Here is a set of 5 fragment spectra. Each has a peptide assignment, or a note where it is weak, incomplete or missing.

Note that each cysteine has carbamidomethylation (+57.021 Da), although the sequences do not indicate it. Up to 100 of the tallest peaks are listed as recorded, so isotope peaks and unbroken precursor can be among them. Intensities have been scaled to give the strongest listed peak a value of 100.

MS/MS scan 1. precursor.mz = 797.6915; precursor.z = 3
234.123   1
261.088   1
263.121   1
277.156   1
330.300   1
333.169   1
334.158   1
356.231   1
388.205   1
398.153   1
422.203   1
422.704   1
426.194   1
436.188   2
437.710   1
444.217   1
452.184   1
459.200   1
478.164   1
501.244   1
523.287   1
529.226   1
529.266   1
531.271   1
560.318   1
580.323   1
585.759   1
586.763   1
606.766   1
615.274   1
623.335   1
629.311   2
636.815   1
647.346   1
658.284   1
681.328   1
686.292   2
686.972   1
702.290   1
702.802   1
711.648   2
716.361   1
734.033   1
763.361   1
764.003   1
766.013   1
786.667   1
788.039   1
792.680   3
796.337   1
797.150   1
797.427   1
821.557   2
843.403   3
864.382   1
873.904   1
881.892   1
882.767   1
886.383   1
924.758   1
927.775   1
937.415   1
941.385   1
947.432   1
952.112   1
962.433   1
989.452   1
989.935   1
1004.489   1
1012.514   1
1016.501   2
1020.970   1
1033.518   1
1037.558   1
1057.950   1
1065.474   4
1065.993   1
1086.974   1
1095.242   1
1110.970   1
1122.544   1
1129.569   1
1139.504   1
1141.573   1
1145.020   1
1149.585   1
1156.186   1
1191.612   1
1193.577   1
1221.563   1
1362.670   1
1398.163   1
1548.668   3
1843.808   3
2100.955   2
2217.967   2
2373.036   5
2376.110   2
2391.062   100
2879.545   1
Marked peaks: nothing assigned
Call: no confident match

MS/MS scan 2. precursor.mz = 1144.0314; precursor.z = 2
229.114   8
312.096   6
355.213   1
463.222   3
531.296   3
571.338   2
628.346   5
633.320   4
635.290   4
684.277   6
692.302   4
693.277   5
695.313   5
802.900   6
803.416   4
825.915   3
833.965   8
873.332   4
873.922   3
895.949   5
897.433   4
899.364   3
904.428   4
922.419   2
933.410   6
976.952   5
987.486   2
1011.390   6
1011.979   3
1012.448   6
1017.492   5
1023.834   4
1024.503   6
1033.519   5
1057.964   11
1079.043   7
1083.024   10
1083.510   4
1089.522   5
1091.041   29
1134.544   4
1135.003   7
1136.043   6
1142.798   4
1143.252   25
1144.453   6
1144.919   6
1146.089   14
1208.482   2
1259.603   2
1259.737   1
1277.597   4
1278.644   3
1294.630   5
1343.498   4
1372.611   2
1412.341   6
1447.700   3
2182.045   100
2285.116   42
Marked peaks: nothing assigned
Call: not identified

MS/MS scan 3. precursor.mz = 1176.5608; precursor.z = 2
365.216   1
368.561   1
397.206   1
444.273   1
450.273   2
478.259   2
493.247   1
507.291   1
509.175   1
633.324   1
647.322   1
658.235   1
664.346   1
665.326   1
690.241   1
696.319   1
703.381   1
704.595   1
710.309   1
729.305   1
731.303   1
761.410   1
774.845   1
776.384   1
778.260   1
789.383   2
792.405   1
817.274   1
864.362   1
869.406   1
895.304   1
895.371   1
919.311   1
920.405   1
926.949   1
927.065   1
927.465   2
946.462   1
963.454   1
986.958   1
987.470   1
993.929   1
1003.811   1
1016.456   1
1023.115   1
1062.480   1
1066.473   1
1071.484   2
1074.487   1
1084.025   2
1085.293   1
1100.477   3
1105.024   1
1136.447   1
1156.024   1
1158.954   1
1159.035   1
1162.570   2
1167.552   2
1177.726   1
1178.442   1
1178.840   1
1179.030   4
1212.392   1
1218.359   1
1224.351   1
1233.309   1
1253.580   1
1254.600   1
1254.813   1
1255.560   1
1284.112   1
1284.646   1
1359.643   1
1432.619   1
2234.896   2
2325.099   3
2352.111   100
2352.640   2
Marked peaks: nothing assigned
Call: no reliable match

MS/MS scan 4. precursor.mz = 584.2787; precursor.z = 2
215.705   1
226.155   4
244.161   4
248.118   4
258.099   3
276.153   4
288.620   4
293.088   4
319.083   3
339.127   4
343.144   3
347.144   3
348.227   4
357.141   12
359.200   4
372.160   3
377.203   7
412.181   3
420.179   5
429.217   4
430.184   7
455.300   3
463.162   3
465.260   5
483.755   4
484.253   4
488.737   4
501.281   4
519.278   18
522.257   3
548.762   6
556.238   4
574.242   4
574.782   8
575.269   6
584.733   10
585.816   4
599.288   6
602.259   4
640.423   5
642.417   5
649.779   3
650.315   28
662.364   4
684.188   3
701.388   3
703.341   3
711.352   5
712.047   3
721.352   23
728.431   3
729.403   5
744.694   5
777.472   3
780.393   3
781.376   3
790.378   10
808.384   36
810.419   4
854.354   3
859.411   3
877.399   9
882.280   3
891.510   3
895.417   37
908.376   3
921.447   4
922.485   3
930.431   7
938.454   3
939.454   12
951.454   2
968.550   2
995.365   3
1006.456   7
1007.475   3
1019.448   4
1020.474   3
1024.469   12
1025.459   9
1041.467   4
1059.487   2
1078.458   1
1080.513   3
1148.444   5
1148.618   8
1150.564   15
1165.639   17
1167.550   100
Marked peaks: nothing assigned
Call: unassigned

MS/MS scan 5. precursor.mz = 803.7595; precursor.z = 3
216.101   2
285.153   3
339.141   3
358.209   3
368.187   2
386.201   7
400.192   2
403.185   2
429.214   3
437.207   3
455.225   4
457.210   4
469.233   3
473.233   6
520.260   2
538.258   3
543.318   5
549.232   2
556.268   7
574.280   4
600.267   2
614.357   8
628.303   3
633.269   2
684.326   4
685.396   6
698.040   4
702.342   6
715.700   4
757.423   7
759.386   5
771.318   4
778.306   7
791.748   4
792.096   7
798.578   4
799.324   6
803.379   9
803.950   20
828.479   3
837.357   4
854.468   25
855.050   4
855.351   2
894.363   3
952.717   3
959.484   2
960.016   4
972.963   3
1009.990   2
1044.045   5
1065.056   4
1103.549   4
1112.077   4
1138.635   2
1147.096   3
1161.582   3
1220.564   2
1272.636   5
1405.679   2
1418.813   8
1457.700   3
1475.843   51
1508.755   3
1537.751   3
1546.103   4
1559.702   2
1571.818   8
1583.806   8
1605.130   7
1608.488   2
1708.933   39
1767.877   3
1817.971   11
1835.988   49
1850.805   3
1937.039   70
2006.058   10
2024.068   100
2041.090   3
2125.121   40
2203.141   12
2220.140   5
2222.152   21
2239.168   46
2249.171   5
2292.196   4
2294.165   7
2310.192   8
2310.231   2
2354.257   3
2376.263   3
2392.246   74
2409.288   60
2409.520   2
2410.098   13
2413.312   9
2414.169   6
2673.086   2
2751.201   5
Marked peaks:
960.016  b19++
Call: M[Oxidation]AAMSLLQRASVSALTALSCRR
Confidence in the match: outside chance
Also possible: none in contention

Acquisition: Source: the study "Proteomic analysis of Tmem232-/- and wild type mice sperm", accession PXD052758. The sample was obtained from Mus musculus. Proteins were cut into peptides with trypsin. Note that the instrument was timsTOF Pro. Peaks come from MaxQuant's processed lists, in which most multiply charged fragments are given as 1+.